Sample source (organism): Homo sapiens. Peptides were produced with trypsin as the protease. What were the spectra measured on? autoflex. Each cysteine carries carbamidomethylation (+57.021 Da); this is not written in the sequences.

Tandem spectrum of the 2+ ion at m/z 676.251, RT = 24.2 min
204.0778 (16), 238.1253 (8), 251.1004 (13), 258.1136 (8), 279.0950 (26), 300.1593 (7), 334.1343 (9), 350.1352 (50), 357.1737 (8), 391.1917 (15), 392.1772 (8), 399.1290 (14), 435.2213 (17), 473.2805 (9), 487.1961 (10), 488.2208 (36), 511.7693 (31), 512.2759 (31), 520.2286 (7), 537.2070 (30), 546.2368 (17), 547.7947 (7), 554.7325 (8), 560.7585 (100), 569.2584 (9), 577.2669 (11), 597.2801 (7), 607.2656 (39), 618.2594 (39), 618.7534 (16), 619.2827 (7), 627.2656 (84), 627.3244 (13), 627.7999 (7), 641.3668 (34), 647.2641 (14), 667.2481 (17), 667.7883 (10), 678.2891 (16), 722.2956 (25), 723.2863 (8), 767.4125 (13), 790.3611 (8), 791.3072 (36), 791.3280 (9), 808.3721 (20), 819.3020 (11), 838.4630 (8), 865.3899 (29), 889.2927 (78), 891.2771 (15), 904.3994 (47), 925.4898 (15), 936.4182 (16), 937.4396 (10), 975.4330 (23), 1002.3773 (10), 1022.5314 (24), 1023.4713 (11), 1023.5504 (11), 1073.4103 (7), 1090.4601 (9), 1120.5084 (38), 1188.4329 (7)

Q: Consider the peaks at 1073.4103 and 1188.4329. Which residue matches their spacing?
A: Here the gap is 115.0226, a match for aspartate (D) with its residue mass of 115.0269.

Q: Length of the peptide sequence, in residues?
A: 11 residues in total.

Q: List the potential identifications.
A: YDALS(+79.97)DSESER - secure, 99%

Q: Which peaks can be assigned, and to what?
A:
- 391.1917: y(3)
- 520.2286: y(4)
- 607.2656: y(5)
- 722.2956: y(6)
- 889.2927: y(7)
- 1002.3773: y(8)
- 1073.4103: y(9)
- 537.2070: y(9)²⁺
- 1188.4329: y(10)
- 279.0950: b(2)
- 350.1352: b(3)
- 791.3072: y(7)-H3PO4
- 904.3994: y(8)-H3PO4
- 975.4330: y(9)-H3PO4
- 488.2208: y(9)-H3PO4²⁺
- 1090.4601: y(10)-H3PO4
- 647.2641: b(6)-H3PO4
- 251.1004: a(2)
- 627.2656: prec-H3PO4²⁺
- 667.2481: prec-H2O²⁺

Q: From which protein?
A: Oxysterol-binding protein-related protein 1 (OSBPL1A, Q9BXW6), residues 477 to 487.